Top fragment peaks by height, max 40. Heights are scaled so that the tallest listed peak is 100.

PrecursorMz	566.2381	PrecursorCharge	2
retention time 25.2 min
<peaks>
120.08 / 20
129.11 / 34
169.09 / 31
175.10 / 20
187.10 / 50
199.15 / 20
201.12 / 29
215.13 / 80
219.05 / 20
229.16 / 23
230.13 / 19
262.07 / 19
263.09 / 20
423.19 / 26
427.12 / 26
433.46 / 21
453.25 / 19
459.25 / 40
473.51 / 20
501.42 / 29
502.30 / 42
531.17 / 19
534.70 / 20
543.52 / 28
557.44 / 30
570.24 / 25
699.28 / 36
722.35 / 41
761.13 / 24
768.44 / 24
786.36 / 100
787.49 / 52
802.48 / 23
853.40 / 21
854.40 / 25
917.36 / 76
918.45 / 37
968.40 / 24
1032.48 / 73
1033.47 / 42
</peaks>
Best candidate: VDMSEFM[Oxidation]EK
How sure: 99%
Other possibilities: none
Modifications: oxidation on M7; Molecular formula: C47H74N10O18S2; Calculated mass: 1130.4624 Da; Explained intensity: 54%; Cleavages seen: 6 of 8; Source protein: ATPase AAA-2 domain protein (Ccel_0327, B8I5P7); Protein positions: 574-582; Protein's organism: Ruminiclostridium cellulolyticum; Observed mass: 1130.462 Da
Assignments: y3 = 423.19, y4 = 570.24, y5 = 699.28, y6 = 786.36, y7 = 917.36, y7^2 = 459.25, y8 = 1032.48, b2 = 215.13, y1-H2O = 129.11, a2 = 187.10, prec-H2O^2 = 557.44, F immonium = 120.08, y6 isotope = 787.49, y7 isotope = 918.45, y8 isotope = 1033.47

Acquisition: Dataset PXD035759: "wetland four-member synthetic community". Experimental condition: organism: Ruminiclostridium cellulolyticum + Desulfovibrio vulgaris + Methanospirillum hungatei + Methanosaeta concilii; strain: H10 + Hildenborough + JF-1 + GP6; material: cells (quad-culture cell pellet); medium: modified VM medium with 10 g/L cellulose. Proteins were cut into peptides with trypsin. How were the spectra acquired? On LTQ Orbitrap Elite, using HCD. Fragment tolerance: 0.5 m/z.